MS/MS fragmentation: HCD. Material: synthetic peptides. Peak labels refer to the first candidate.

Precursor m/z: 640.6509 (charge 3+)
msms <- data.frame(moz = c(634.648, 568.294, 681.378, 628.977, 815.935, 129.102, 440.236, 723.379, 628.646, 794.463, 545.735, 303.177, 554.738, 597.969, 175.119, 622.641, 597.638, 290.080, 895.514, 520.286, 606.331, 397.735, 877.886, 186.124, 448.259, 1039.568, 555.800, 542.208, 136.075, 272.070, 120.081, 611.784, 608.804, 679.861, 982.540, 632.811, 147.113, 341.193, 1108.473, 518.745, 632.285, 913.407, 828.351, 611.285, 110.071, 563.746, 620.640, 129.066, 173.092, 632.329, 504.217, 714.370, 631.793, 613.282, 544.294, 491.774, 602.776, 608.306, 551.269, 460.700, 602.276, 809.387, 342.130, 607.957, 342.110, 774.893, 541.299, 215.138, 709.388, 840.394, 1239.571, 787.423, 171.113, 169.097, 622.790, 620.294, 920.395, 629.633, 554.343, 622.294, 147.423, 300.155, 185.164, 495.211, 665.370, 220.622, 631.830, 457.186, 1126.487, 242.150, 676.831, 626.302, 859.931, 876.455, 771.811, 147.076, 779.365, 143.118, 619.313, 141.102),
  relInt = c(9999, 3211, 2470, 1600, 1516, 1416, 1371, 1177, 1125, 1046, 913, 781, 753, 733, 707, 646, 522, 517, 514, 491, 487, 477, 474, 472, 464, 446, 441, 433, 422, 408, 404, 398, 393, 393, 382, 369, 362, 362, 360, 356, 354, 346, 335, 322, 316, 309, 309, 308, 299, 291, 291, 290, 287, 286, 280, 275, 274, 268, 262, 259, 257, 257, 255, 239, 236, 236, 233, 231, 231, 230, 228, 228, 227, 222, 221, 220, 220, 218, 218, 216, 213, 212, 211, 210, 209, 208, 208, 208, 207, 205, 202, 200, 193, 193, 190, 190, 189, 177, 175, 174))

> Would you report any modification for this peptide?
Yes. The peptide carries the following: carbamidomethylation on C2.

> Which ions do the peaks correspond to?
y1+ +R: 175.119
y2+ +Q: 303.177
y3+ +H: 440.236
y3++: 220.622
y4+ +Q: 568.294
y5+ +I: 681.378
y5++: 341.193
y6+ +L: 794.463
y6++: 397.735
y7+ +T: 895.514
y7++: 448.259
y8+ +S: 982.540
y8++: 491.774
y9+ +G: 1039.568
y9++: 520.286
y10++ +A: 555.800
y11++ +T: 606.331
y12++ +F: 679.861
y13++ +S: 723.379
y14++ +K: 787.423
y15++ +G: 815.935
y15+++: 544.294
y16+++ +C[Carbamidomethyl]: 597.638
b2+ +EC[Carbamidomethyl]: 290.080
b11+: 1126.487
b11++: 563.746
b12+ +L: 1239.571
b12++: 620.294
b13++ +I: 676.831
b15++ +QH: 809.387
y4-NH3+: 551.269
y13-H2O++: 714.370
b2-H2O+: 272.070
b4-H2O+: 457.186
b9-H2O+: 920.395
b9-H2O++: 460.700
b10-H2O++: 504.217
b11-H2O+: 1108.473
b11-H2O++: 554.738
b12-H2O++: 611.285
p-H2O+++: 634.648
int(AG): 129.066
int(TA): 173.092
int(GK): 186.124
int(TL): 215.138
int(IQ): 242.150
H immonium: 110.071
F immonium: 120.081
y16+++ iso1: 597.969
b12-H2O++ iso1: 611.784

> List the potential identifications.
1. EC[Carbamidomethyl]GKSFTAGSTLIQHQR | near certain, 99%